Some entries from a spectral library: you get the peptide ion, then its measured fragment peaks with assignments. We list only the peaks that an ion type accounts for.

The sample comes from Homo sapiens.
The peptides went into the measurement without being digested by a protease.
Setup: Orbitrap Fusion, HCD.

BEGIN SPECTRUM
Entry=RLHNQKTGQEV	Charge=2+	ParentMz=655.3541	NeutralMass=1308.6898
peak_mz   Abund (%) annotation
-----------------------------
101.071   19        imm Q
110.071   20        imm H
112.086   22        imm R-NH3
159.076   22        internal-TG
186.086   24        internal-GQ
229.118   39        y2-H2O
253.165   20        b2-NH3
270.192   33        b2
325.180   26        b5++
379.256   19        a3
407.251   73        b3
416.177   18        internal-TGQE
439.751   17        b7++
521.294   50        b4
523.779   45        b9-NH3++
532.292   56        b9++
588.300   43        b10-NH3++
596.813   100       b10++
621.358   43        a5
646.346   45        p-H2O++
646.840   94        p-NH3++
649.353   97        b5
661.352   18        y6
760.419   21        b6-NH3
777.447   88        b6
860.487   23        b7-H2O
878.493   24        b7
935.515   29        b8
1040.513  18        y9
END SPECTRUM
Confidence in the match: high

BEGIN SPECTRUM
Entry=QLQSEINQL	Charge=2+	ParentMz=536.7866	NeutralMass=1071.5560
peak_mz   Abund (%) annotation
-----------------------------
84.044    40        imm E-H2O
86.096    100       imm L/I
87.055    20        imm N
101.071   43        a1
132.102   24        y1
214.155   15        a2
224.139   14        b2-H2O
225.123   14        b2-NH3
242.150   39        b2
243.109   22        internal-NQ
243.134   23        y2-NH3
260.161   18        y2
352.198   12        b3-H2O
353.182   27        b3-NH3
357.177   17        y3-NH3
370.209   16        b3
374.203   28        y3
440.214   12        b4-NH3
527.780   12        p-H2O++
528.274   28        p-NH3++
568.273   30        b5-H2O
586.283   38        b5
681.356   19        b6-H2O
699.367   44        b6
813.409   21        b7
941.467   17        b8
END SPECTRUM
Confidence in the match: high

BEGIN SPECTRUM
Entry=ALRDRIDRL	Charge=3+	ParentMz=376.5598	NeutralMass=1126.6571
peak_mz   Abund (%) annotation
-----------------------------
86.096    100       imm L/I
112.087   9         imm R-NH3
132.102   9         y1
157.133   10        a2
370.888   71        p-NH3+++
403.230   6         y3
420.738   5         b7++
456.255   5         b4
463.762   17        y7-NH3++
499.287   9         y4-NH3
520.303   8         y8-NH3++
END SPECTRUM
Confidence in the match: fairly high

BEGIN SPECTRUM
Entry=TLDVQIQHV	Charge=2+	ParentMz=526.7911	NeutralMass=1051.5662
peak_mz   Abund (%) annotation
-----------------------------
84.044    6         imm Q-NH3
86.096    20        imm L/I
101.071   17        imm Q
110.071   14        imm H
118.086   7         y1
187.108   9         internal-DV-CO
187.144   100       a2
215.103   6         internal-DV
215.139   32        b2
255.145   24        y2
330.166   18        b3
343.161   11        internal-DVQ
365.193   6         y3-H2O
366.177   8         y3-NH3
383.204   6         y3
401.238   3         a4
429.234   6         b4
456.245   4         internal-LDVQ
496.287   10        y4
557.293   4         b5
607.321   5         y5-NH3
624.346   14        y5
723.414   12        y6
821.416   4         y7-NH3
838.440   67        y7
END SPECTRUM
Confidence in the match: high

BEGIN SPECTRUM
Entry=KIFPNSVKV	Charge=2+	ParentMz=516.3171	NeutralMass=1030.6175
peak_mz   Abund (%) annotation
-----------------------------
84.080    100       imm K-NH3
86.096    32        imm L/I
101.107   8         a1
118.086   10        y1
120.080   10        imm F
242.186   7         b2
246.181   24        y2
281.124   12        internal-PNS-H2O
299.135   18        internal-PNS
389.254   8         b3
398.203   12        internal-PNSV
507.804   7         p-NH3++
643.377   25        y6
786.450   19        b7
790.445   36        y7
903.529   17        y8
END SPECTRUM
Confidence in the match: high